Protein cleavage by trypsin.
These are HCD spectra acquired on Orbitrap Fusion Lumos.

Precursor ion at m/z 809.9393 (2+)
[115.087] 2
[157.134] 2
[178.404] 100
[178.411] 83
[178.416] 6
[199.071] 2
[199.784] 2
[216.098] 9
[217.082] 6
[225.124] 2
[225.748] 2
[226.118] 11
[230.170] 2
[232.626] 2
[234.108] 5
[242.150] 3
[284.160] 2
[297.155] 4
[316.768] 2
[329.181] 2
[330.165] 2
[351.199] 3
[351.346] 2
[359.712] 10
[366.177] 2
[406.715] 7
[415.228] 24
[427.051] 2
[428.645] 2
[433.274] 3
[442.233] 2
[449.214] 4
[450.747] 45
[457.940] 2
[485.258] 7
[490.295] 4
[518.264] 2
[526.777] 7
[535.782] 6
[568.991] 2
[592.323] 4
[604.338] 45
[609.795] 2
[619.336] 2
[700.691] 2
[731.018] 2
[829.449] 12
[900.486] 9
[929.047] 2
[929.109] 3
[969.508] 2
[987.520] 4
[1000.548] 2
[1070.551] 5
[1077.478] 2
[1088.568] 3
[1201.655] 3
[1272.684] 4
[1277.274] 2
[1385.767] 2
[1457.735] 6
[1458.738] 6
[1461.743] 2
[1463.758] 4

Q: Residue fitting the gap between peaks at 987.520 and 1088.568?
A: The residue mass of threonine (T) is 101.048, which matches the gap of 101.048.

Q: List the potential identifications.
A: {"(+304.21)-GAGNPQASTLALQS": 0.99}

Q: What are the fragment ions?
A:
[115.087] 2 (none)
[157.134] 2 (none)
[178.404] 100 (none)
[178.411] 83 (none)
[178.416] 6 (none)
[199.071] 2 (none)
[199.784] 2 (none)
[216.098] 9 (y2-H2O)
[217.082] 6 (y2-NH3)
[225.124] 2 (none)
[225.748] 2 (none)
[226.118] 11 (none)
[230.170] 2 (none)
[232.626] 2 (none)
[234.108] 5 (y2)
[242.150] 3 (none)
[284.160] 2 (none)
[297.155] 4 (internal PQA)
[316.768] 2 (none)
[329.181] 2 (y3-H2O)
[330.165] 2 (y3-NH3)
[351.199] 3 (none)
[351.346] 2 (none)
[359.712] 10 (none)
[366.177] 2 (none)
[406.715] 7 (none)
[415.228] 24 (none)
[427.051] 2 (none)
[428.645] 2 (none)
[433.274] 3 (b2)
[442.233] 2 (none)
[449.214] 4 (none)
[450.747] 45 (none)
[457.940] 2 (none)
[485.258] 7 (none)
[490.295] 4 (b3)
[518.264] 2 (none)
[526.777] 7 (none)
[535.782] 6 (none)
[568.991] 2 (none)
[592.323] 4 (none)
[604.338] 45 (b4)
[609.795] 2 (none)
[619.336] 2 (none)
[700.691] 2 (none)
[731.018] 2 (none)
[829.449] 12 (b6)
[900.486] 9 (b7)
[929.047] 2 (none)
[929.109] 3 (none)
[969.508] 2 (b8-H2O)
[987.520] 4 (b8)
[1000.548] 2 (none)
[1070.551] 5 (b9-H2O)
[1077.478] 2 (none)
[1088.568] 3 (b9)
[1201.655] 3 (b10)
[1272.684] 4 (b11)
[1277.274] 2 (none)
[1385.767] 2 (b12)
[1457.735] 6 (none)
[1458.738] 6 (none)
[1461.743] 2 (none)
[1463.758] 4 (none)

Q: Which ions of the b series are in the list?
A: b2, b3, b4, b6, b7, b8, b9, b10, b11 and b12.

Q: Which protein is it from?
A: Treacle protein (TCOF1, Q13428), residues 1280 to 1293.